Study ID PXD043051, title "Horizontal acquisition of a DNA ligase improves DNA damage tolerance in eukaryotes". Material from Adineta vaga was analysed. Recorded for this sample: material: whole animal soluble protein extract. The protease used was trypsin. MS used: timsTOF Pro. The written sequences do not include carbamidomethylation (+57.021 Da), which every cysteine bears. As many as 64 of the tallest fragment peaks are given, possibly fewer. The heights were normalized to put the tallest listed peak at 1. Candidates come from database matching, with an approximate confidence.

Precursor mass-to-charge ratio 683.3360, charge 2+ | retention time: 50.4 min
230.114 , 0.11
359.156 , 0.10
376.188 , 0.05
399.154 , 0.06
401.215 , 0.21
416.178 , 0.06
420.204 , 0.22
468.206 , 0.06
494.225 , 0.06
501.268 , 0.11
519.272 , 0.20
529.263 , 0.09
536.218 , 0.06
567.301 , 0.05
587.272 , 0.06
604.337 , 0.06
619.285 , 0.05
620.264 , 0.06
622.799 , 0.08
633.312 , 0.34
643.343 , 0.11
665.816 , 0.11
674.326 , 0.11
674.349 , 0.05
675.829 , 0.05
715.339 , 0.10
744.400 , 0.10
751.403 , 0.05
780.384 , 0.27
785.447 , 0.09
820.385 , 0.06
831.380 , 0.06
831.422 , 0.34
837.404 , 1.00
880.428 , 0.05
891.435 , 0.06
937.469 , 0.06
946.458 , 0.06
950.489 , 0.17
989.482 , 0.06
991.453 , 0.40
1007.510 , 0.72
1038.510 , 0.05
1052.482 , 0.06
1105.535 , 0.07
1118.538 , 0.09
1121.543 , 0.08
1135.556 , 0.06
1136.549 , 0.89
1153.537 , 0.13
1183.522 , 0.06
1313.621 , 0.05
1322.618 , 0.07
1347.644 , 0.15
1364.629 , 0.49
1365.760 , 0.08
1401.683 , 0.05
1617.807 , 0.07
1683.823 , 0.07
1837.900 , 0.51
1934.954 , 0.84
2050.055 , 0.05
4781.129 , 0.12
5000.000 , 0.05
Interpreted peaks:
mz,ion
420.204,y4
519.272,y5
633.312,y6
780.384,y7
837.404,y8
950.489,y9
1007.510,y10
1136.549,y11
230.114,b2
359.156,b3
416.178,b4
529.263,b5
946.458,b9
820.385,y8-NH3
1118.538,y11-H2O
399.154,b4-NH3
715.339,b7-H2O
501.268,a5
674.326,precursor-H2O²⁺
Plausible peptides: {"TQEGLGFNVMGGR": "high"}
Modifications: none
Elemental formula: C57H92N18O19S
Share of listed intensity explained: 47%
Backbone bonds with an ion: 8 of 12
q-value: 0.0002
Observed mass: 1364.657 Da